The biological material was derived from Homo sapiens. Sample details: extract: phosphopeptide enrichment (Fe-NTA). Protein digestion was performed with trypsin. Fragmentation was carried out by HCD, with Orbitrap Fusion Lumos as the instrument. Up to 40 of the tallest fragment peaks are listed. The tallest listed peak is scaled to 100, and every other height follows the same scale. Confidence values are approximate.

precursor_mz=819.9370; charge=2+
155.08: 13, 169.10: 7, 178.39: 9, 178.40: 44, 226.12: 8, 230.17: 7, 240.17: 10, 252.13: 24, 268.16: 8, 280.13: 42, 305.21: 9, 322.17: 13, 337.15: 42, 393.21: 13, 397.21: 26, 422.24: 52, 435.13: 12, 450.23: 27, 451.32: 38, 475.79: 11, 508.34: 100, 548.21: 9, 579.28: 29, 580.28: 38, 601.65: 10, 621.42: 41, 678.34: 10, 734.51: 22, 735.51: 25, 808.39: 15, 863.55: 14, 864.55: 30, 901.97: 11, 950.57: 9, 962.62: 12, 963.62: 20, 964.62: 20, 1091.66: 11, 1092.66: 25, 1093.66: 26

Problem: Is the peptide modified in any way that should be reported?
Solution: Yes. What should be reported: acetylation on the N-terminus, phosphorylation on S2 and a TMTpro tag on K12.

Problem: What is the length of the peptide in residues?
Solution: Residue count: 12.

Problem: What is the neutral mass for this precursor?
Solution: The calculation (m/z − 1.00728) × 2 returns 1637.859 Da.

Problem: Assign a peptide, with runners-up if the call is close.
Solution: [Acetyl]-AS[Phospho]PGIEVELLGK[TMTpro]
Conf.: very high
Other candidates: -

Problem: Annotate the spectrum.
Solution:
451.32 y1 +K[TMTpro]
508.34 y2 +G
621.42 y3 +L
734.51 y4 +L
863.55 y5 +E
962.62 y6 +V
1091.66 y7 +E
435.13 b4
548.21 b5 +I
280.13 b3-H3PO4
337.15 b4-H3PO4
450.23 b5-H3PO4
579.28 b6-H3PO4
678.34 b7-H3PO4
155.08 PG internal
268.16 PGI internal
397.21 PGIE internal
305.21 intact tag

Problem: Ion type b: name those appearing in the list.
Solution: b4 and b5.